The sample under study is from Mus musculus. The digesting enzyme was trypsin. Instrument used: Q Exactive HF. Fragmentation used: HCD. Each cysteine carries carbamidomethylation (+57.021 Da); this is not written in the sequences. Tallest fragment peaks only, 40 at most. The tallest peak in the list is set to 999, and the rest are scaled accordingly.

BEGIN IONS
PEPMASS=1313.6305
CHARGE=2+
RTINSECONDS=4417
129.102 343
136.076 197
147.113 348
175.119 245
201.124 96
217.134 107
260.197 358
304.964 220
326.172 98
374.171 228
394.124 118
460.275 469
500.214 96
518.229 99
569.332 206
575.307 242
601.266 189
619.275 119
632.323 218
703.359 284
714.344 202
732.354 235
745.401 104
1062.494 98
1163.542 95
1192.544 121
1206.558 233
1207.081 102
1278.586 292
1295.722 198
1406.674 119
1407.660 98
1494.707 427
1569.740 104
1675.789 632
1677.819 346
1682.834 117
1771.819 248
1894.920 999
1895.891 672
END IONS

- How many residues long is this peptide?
  Its length is 23 residues.

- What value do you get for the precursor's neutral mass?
  In daltons, 2625.246, from (m/z − 1.00728) × 2.

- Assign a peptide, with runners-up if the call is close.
    ITSGPFEPDLYKSEMEVQDAELK (confident, 99%)

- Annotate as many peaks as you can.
  1894.920 (y16) | 460.275 (y4) | 260.197 (y2) | 147.113 (y1) | 129.102 (y1-18) | 1278.586 (y11) | 703.359 (y6) | 575.307 (y5) | 732.354 (b7) | 1206.558 (y21^2) | 374.171 (int PFE) | 714.344 (b7-18) | 136.076 (immonium Y) | 1406.674 (y12) | 1682.834 (y14) | 1569.740 (y13) | 326.172 (int PDL) | 1062.494 (y9)

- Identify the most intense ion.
  Ion y16 is the peak at m/z 1894.920: the last 16 residues (PDLYKSEMEVQDAELK), charge 1+.